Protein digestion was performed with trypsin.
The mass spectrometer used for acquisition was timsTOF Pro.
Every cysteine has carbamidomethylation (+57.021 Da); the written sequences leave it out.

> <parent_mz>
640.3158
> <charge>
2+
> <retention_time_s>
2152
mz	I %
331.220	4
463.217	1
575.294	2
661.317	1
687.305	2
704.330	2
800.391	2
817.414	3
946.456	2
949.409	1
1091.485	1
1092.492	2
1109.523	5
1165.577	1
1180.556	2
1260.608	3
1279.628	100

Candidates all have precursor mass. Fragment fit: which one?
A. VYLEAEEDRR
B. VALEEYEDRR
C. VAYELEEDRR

C.

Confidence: 99%
Peaks accounted for: 331.220 (y2), 575.294 (y4), 704.330 (y5), 817.414 (y6), 946.456 (y7), 1109.523 (y8), 1180.556 (y9), 463.217 (b4), 949.409 (b8), 687.305 (y5-NH3), 800.391 (y6-NH3), 1092.492 (y8-NH3), 1279.628 (precursor)